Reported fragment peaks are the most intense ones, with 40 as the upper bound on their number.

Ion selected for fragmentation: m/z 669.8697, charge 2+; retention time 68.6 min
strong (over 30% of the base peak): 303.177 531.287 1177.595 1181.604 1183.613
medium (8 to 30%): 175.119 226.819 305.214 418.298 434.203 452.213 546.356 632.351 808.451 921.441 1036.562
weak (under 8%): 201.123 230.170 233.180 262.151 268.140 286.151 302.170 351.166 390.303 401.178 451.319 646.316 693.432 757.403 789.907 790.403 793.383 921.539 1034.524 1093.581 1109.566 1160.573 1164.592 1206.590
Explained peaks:
m/z 175.119: y1
m/z 286.151: y3-NH3
m/z 303.177: y3
m/z 305.214: cleaved tag
m/z 390.303: a1
m/z 401.178: y4-NH3
m/z 418.298: b1
m/z 531.287: y5
m/z 546.356: b2
m/z 646.316: y6
m/z 793.383: y7
m/z 808.451: b4
m/z 921.441: y8
m/z 921.539: b5
m/z 1036.562: b6
m/z 1093.581: b7
Proposed peptide: (tmtpro)-LQFDIDGAR, firm, 99%
Mods: a TMTpro tag on the N-terminus | Monoisotopic mass: 1337.7264 Da | Error: -1.2 ppm | Matched intensity: 52% | Backbone bonds with an ion: 8 of 8 | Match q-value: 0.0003 | Protein match: Uncharacterized protein (Bd0622, Q6MQ61) | Protein positions: 36-44 | Protein's organism: Bdellovibrio bacteriovorus | Residues whose order the peaks leave open: none

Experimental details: Sample from Bdellovibrio bacteriovorus HD100. The sample: strain: HD100 and K-12 MG1655; material: cell pellet; genotype: wild type; medium: Ca/HEPES buffer. The digesting enzyme was trypsin. Data acquired on Orbitrap Fusion Lumos.